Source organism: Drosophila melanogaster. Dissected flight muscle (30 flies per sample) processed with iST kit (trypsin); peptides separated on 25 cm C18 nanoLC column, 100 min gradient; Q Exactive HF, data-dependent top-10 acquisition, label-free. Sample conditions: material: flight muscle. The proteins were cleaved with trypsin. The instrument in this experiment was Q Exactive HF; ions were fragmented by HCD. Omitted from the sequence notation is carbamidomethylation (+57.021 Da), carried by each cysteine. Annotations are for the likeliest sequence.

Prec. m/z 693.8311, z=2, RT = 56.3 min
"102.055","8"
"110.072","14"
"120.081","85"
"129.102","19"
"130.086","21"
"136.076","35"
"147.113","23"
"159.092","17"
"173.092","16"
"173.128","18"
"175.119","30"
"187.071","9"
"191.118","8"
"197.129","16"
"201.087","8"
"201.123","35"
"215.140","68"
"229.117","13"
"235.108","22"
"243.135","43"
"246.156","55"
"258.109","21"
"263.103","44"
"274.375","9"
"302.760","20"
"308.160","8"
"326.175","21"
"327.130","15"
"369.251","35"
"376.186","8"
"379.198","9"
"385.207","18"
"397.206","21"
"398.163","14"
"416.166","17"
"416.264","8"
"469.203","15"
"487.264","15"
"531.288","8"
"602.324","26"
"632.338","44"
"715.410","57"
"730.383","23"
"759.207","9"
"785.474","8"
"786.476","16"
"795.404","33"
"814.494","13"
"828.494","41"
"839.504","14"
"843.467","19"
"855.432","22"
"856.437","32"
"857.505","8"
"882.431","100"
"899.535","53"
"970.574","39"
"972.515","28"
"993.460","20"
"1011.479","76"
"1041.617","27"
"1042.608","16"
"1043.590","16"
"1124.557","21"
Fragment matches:
| m/z | ion |
|---|---|
| 102.055 | E immonium |
| 120.081 | F immonium |
| 136.076 | Y immonium |
| 175.119 | y1 |
| 235.108 | a2 |
| 263.103 | b2 |
| 308.160 | y5-NH3++ |
| 376.186 | b3 |
| 416.264 | y3 |
| 632.338 | y5 |
| 795.404 | y6 |
| 882.431 | y7 |
| 993.460 | y8-H2O |
| 1011.479 | y8 |
| 1124.557 | y9 |
Candidate peptides:
1. FDIESYSELQR: very strong
Calculated mass: 1385.6463 Da | Precursor mass error: +1.0 ppm | Bonds covered: 7 of 10 | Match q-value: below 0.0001 | Stretches of unproven order: F1-D2, S7-E8, L9-Q10
Another precursor seems to contribute: ASGEAAAIIAVADAR, 2+, precursor 693.37. Ions: y2 246.156, y5 531.288, y6 602.324, y7 715.410, y8 828.494, y9 899.535, y10 970.574